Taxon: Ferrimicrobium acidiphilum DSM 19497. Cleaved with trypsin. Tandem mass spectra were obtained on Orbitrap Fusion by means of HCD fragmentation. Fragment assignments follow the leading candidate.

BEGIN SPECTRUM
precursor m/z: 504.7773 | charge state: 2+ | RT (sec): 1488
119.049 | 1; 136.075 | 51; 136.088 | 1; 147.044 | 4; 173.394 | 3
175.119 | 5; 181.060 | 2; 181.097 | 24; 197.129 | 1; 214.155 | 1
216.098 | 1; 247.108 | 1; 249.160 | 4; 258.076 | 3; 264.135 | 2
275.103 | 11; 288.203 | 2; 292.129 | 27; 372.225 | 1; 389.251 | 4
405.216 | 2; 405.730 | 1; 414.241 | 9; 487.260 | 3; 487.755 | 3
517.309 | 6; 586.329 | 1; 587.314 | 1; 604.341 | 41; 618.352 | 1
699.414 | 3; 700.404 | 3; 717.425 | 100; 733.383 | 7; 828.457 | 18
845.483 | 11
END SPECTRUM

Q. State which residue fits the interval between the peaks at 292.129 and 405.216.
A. They sit 113.087 apart, and that matches leucine or isoleucine (L/I) (residue mass 113.084).

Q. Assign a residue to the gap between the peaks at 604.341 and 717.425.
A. Subtraction gives 113.084, which matches the residue mass of leucine or isoleucine (L/I) (113.084).

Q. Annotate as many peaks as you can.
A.
immonium Y	136.075
y1	175.119
int(SQ)	216.098
a2	264.135
b2-NH3	275.103
y2	288.203
b2	292.129
y3-NH3	372.225
y3	389.251
b3	405.216
y7-H2O^2	414.241
y4	517.309
y5-H2O	586.329
y5-NH3	587.314
y5	604.341
y6-H2O	699.414
y6-NH3	700.404
y6	717.425
y7-NH3	828.457
y7	845.483

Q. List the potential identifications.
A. YQLSQTLR (confident, 99%)

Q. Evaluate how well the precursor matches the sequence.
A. Since the calculated m/z is 504.7773, the error works out to +0.1 ppm.